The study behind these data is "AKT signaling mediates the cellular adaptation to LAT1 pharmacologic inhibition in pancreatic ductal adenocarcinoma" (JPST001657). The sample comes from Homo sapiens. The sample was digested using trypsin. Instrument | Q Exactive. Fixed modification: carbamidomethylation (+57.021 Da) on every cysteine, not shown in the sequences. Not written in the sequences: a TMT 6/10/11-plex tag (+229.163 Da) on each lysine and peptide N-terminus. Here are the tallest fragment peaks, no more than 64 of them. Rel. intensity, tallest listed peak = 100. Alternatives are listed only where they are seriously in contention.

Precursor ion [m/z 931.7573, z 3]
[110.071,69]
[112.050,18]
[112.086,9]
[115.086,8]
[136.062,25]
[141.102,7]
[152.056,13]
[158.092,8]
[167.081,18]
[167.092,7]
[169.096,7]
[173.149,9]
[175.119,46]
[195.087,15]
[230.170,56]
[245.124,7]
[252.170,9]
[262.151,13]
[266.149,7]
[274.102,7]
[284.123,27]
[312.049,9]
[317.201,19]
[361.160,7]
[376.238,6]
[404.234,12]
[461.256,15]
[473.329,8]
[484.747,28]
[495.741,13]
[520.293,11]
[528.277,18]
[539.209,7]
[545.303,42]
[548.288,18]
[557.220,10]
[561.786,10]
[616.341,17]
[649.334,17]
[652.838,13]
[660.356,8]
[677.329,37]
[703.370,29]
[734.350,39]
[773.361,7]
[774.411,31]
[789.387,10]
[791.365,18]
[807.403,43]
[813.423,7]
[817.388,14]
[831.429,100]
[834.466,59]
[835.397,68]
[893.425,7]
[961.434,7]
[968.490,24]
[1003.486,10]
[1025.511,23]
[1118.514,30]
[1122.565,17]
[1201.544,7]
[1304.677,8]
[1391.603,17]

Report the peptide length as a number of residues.
It has 27 residues.

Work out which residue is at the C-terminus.
R = arginine.

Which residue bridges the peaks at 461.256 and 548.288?
Taking the difference yields 87.032, in agreement with serine (S), residue mass 87.032.

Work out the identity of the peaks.
* 175.119 = y1
* 262.151 = y2
* 545.303 = y5
* 616.341 = y6
* 703.370 = y7
* 774.411 = y8
* 831.429 = y9
* 968.490 = y10
* 484.747 = y10^2
* 1025.511 = y11
* 1122.565 = y12
* 561.786 = y12^2
* 317.201 = b1
* 404.234 = b2
* 461.256 = b3
* 548.288 = b4
* 677.329 = b5
* 734.350 = b6
* 835.397 = b7
* 1003.486 = b9
* 1118.514 = b10
* 1391.603 = b13
* 158.092 = y1-NH3
* 245.124 = y2-NH3
* 528.277 = y5-NH3
* 813.423 = y9-H2O
* 1304.677 = y14-H3PO4
* 652.838 = y14-H3PO4^2
* 789.387 = y17-H3PO4^2
* 817.388 = b7-H2O
* 1201.544 = b11-H2O
* 961.434 = b19-H3PO4^2
* 376.238 = a2
* 520.293 = a4
* 649.334 = a5
* 807.403 = a7
* 141.102 = internal-PA-CO
* 167.092 = internal-GH-CO
* 169.096 = internal-PA
* 195.087 = internal-GH
* 274.102 = internal-GSE
* 284.123 = internal-PAD
* 557.220 = internal-PADTGD
* 110.071 = imm. H
* 112.086 = imm. R-NH3
* 230.170 = intact tag

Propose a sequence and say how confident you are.
SSGSEGTPADTGDLS(ph)PGHGASAPSVSR, probability 99%